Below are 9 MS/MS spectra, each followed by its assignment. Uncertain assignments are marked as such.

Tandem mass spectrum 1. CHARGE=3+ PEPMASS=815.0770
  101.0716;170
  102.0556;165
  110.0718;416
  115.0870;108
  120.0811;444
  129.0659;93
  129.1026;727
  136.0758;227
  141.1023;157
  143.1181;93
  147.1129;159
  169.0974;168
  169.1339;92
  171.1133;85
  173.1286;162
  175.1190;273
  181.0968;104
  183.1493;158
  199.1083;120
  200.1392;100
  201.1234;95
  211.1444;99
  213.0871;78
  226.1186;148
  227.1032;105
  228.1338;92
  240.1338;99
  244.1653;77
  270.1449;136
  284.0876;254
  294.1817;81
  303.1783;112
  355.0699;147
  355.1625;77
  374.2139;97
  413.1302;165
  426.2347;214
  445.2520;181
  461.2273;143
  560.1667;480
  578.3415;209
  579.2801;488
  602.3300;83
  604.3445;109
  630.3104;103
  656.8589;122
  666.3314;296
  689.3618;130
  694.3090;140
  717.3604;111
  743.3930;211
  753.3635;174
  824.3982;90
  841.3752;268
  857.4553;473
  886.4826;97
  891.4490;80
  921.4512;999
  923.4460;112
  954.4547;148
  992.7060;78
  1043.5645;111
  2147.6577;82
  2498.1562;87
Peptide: unknown

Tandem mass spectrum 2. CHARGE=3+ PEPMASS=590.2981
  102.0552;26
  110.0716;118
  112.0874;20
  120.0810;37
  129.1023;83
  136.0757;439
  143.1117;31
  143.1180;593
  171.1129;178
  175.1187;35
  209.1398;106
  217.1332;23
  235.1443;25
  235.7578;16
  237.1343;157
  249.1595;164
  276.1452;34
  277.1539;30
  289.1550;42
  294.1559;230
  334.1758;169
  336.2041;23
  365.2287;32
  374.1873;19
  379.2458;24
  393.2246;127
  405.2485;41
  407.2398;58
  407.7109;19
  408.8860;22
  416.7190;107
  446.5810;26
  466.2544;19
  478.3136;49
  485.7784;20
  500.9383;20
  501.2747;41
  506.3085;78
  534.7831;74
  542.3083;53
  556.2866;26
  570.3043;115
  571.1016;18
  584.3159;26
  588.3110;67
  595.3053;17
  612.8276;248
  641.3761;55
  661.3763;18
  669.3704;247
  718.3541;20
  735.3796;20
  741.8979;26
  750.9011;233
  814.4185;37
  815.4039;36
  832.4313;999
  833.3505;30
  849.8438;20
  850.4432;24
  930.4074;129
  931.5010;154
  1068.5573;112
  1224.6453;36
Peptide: AVYIGVHVPFSKES[Phospho]R
Conf.: 0.90
Close rivals: AVYIGVHVPFS[Phospho]KESR, probability 0.05
The fragments leave the site open.
Ions assigned, assuming the first:
  175.1187 y1
  833.3505 y6
  930.4074 y7
  718.3541 y12++
  171.1129 b2
  334.1758 b3
  542.3083 b10++
  501.2747 y4-H3PO4
  588.3110 y5-H3PO4
  735.3796 y6-H3PO4
  832.4313 y7-H3PO4
  416.7190 y7-H3PO4++
  931.5010 y8-H3PO4
  466.2544 y8-H3PO4++
  1068.5573 y9-H3PO4
  534.7831 y9-H3PO4++
  1224.6453 y11-H3PO4
  612.8276 y11-H3PO4++
  669.3704 y12-H3PO4++
  750.9011 y13-H3PO4++
  143.1180 a2
  209.1398 internal-VH-CO
  237.1343 internal-VH
  249.1595 internal-YI-CO
  277.1539 internal-YI
  294.1559 internal-GVH
  336.2041 internal-VHV
  393.2246 internal-GVHV
  407.2398 internal-IGVH
  102.0552 Imm-E
  110.0716 Imm-H
  112.0874 Imm-R-NH3
  120.0810 Imm-F
  136.0757 Imm-Y

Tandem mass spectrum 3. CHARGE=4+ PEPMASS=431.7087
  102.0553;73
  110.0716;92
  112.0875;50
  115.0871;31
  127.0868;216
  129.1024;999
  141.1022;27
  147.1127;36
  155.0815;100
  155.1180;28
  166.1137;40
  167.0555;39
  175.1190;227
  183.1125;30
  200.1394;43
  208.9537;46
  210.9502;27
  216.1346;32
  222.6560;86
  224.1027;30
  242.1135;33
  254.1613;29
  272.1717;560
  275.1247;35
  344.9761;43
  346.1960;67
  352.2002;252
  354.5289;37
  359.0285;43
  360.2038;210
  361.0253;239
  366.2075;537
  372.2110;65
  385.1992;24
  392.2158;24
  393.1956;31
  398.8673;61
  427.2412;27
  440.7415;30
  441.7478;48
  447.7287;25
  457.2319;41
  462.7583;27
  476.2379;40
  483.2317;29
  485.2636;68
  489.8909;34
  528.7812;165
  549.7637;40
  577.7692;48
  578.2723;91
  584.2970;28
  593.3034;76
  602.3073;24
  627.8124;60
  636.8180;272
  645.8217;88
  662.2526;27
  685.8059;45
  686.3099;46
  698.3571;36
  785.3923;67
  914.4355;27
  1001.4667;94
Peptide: AKGPSESSKERNT[Phospho]PR
Conf.: 0.95
Ions assigned:
  175.1190 y1
  272.1717 y2
  577.7692 y9++
  685.8059 y11++
  489.8909 y12+++
  200.1394 b2
  254.1613 y2-H2O
  441.7478 y7-H3PO4++
  485.2636 y8-H3PO4++
  528.7812 y9-H3PO4++
  593.3034 y10-H3PO4++
  636.8180 y11-H3PO4++
  183.1125 b2-NH3
  627.8124 b12-NH3++
  224.1027 internal-GPS-H2O
  242.1135 internal-GPS
  102.0553 Imm-E
  112.0875 Imm-R-NH3
  686.3099 y11++ M+1

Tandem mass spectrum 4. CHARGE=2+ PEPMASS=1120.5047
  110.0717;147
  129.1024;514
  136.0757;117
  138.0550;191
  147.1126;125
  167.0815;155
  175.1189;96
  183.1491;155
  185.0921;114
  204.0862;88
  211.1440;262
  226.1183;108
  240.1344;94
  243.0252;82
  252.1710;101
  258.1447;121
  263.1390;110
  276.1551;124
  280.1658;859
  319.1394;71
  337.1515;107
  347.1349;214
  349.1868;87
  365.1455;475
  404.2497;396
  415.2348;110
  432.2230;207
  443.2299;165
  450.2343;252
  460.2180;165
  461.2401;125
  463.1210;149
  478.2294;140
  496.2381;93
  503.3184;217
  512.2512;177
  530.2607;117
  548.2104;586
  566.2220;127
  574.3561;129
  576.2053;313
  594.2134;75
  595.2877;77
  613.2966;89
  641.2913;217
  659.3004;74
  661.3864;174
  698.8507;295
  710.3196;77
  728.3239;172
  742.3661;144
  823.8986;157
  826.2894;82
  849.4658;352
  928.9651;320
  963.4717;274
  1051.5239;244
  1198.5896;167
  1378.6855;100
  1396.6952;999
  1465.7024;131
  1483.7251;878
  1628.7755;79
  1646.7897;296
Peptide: ESS[Phospho]PLYSPTFSDSTSAVKEK
Conf.: 0.85
Close rivals: ES[Phospho]SPLYSPTFSDSTSAVKEK, probability 0.10
The fragments leave the site open.
Ions assigned, assuming the first:
  147.1126 y1
  276.1551 y2
  404.2497 y3
  503.3184 y4
  574.3561 y5
  661.3864 y6
  849.4658 y8
  1051.5239 y10
  1198.5896 y11
  1396.6952 y13
  698.8507 y13++
  1483.7251 y14
  742.3661 y14++
  1646.7897 y15
  823.8986 y15++
  928.9651 y17++
  594.2134 b5
  129.1024 y1-H2O
  258.1447 y2-H2O
  1378.6855 y13-H2O
  1465.7024 y14-H2O
  1628.7755 y15-H2O
  963.4717 y18-H3PO4++
  463.1210 b4-H2O
  496.2381 b5-H3PO4
  576.2053 b5-H2O
  659.3004 b6-H3PO4
  566.2220 a5
  167.0815 internal-SP-H2O
  183.1491 internal-PL-CO
  185.0921 internal-SP
  211.1440 internal-PL
  461.2401 internal-PLYS
  136.0757 Imm-Y

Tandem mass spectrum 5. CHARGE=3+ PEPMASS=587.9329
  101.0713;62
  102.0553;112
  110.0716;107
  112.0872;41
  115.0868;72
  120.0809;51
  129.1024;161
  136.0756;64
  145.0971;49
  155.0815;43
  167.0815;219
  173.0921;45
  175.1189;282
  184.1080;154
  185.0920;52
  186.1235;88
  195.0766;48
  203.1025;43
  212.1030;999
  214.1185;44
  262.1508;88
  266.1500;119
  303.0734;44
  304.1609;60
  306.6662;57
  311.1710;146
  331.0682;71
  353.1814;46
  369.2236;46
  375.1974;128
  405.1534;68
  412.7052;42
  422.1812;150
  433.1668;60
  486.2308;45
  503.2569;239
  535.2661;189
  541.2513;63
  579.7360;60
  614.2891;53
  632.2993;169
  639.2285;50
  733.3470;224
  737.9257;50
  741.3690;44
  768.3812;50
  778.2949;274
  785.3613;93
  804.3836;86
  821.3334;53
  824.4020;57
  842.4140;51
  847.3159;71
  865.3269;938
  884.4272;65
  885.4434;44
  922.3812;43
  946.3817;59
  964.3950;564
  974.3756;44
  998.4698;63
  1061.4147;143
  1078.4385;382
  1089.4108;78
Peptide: EGS[Phospho]FRVTTATEQAER
Conf.: 0.50
Close rivals: EGSFRVT[Phospho]TATEQAER, probability 0.25; EGSFRVTT[Phospho]ATEQAER, probability 0.20
The fragments leave the site open.
Ions assigned, assuming the first:
  175.1189 y1
  304.1609 y2
  375.1974 y3
  503.2569 y4
  632.2993 y5
  733.3470 y6
  804.3836 y7
  486.2308 y4-NH3
  614.2891 y5-H2O
  639.2285 b5-H2O
  102.0553 a1
  101.0713 Imm-Q
  112.0872 Imm-R-NH3
  120.0809 Imm-F

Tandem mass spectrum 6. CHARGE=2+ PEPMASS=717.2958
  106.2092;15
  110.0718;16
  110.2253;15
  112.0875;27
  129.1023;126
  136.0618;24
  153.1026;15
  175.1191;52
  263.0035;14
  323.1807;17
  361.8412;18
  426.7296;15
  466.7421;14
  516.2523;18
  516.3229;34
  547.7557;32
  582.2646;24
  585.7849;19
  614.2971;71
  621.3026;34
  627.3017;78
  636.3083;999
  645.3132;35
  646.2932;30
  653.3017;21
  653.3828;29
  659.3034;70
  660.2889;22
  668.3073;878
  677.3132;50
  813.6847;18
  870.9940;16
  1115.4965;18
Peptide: unassigned

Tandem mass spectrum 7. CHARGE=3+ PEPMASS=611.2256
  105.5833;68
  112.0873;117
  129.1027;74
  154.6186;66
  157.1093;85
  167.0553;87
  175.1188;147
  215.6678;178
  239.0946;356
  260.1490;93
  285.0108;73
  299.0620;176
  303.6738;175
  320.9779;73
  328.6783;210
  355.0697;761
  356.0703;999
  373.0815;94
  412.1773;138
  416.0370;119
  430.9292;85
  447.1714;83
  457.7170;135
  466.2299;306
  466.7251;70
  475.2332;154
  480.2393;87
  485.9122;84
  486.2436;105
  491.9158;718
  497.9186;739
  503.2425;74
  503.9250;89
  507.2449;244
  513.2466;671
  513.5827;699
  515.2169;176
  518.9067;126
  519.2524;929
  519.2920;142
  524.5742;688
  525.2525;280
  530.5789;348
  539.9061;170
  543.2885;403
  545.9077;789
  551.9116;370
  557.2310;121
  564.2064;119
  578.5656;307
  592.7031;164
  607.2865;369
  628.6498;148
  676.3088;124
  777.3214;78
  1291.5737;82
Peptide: not identified

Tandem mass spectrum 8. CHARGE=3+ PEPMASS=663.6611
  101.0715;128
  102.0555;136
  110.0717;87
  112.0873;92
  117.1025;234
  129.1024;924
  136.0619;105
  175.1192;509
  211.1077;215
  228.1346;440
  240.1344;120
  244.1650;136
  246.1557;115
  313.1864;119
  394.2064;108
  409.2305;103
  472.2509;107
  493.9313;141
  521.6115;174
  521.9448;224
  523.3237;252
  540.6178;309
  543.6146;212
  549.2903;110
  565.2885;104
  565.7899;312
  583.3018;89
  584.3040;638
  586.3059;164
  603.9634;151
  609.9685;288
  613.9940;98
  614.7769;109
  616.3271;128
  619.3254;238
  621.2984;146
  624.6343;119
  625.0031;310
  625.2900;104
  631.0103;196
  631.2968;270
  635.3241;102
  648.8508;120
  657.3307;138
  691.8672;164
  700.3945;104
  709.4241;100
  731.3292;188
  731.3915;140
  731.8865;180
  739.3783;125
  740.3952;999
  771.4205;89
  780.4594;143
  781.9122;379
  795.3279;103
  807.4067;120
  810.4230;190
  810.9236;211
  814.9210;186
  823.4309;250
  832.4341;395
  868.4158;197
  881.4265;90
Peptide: no reliable match

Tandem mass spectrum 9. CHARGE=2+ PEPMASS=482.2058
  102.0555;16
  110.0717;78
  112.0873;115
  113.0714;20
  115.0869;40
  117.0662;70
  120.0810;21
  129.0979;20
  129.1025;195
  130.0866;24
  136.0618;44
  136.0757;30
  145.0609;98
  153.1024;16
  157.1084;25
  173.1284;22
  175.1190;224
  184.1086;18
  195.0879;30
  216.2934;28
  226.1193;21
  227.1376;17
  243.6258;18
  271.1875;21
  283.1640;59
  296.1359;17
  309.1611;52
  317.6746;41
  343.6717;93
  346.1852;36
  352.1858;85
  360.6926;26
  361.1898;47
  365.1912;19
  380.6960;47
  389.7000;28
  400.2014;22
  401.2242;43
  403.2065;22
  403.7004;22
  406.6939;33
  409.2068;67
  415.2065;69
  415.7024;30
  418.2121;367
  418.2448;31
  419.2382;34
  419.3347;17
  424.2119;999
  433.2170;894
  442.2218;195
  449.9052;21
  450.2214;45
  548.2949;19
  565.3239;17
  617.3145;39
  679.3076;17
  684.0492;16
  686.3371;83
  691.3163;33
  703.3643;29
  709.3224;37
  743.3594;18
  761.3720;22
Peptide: SGSS[Phospho]FSRR
Conf.: 0.80
Close rivals: SGS[Phospho]SFSRR, probability 0.15
The fragments leave the site open.
Ions assigned, assuming the first:
  175.1190 y1
  565.3239 y4
  283.1640 y4++
  145.0609 b2
  157.1084 y1-H2O
  401.2242 y3-NH3
  548.2949 y4-NH3
  317.6746 y5-H3PO4++
  361.1898 y6-H3PO4++
  389.7000 y7-H3PO4++
  691.3163 b7-H3PO4
  117.0662 a2
  433.2170 p-H3PO4++
  112.0873 Imm-R-NH3
  120.0810 Imm-F

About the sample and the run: Sample: Homo sapiens. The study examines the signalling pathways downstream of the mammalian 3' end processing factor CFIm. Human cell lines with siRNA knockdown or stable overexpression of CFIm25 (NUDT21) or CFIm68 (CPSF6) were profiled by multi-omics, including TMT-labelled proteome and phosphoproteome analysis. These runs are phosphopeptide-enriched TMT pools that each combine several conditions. Analysis was carried out on Q Exactive HF.